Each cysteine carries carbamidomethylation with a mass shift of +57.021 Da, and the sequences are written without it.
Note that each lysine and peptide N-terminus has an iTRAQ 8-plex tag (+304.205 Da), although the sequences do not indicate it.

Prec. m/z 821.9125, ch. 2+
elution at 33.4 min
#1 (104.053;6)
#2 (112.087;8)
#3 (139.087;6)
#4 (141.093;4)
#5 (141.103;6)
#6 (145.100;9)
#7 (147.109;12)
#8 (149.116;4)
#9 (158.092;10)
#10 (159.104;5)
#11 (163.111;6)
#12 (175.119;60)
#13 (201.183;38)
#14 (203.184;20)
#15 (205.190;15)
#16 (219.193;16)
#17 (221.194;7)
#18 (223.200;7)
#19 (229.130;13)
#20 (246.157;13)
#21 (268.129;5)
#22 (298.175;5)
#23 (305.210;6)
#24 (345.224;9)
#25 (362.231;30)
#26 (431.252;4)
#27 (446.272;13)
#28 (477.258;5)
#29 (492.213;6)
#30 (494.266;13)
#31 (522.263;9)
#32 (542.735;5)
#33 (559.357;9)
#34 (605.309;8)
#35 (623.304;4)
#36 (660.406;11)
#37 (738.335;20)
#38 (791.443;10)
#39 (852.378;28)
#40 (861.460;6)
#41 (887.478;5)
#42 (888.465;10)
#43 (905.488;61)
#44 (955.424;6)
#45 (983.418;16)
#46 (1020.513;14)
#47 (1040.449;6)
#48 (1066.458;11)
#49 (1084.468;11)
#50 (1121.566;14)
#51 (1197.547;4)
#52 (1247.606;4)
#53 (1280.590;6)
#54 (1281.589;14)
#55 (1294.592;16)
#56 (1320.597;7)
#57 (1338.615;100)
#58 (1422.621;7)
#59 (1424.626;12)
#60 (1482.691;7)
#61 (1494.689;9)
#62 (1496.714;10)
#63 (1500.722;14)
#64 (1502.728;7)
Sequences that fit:
  GCTDNMTLTVAR (prob. 99%)
Formula: C59[13C]7H115N20[15N]O23S2 | Mass error: -1.0 ppm | Bonds covered: 11 of 11 | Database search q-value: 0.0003 | Precursor neutral mass: 1641.810 Da | Residues whose order the peaks leave open: none
Assigned peaks: 905.488 -> y8+ | 175.119 -> y1+ | 362.231 -> b1+ | 852.378 -> b5+ | 738.335 -> b4+ | 983.418 -> b6+ | 1020.513 -> y9+ | 1281.589 -> y11+ | 1121.566 -> y10+ | 246.157 -> y2+ | 229.130 -> y2-NH3+ | 446.272 -> y4+ | 494.266 -> a2+ | 1084.468 -> b7+ | 660.406 -> y6+ | 1066.458 -> b7-H2O+ | 158.092 -> y1-NH3+ | 791.443 -> y7+ | 888.465 -> y8-NH3+ | 522.263 -> b2+ | 345.224 -> y3+ | 559.357 -> y5+ | 112.087 -> imm R-NH3 | 605.309 -> b3-H2O+ | 955.424 -> a6+ | 1280.590 -> b9-H2O+ | 305.210 -> tag ion | 104.053 -> imm M | 887.478 -> y8-H2O+ | 1197.547 -> b8+ | 623.304 -> b3+

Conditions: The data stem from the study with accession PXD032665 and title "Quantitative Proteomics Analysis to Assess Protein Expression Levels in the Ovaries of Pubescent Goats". The origin of the sample is Capra hircus. Sample conditions: strain: Anhui white goat; material: ovary; itraq mix: prepubertal and pubertal ovaries. Proteins were cut into peptides with trypsin. The peptides were measured on Q Exactive HF.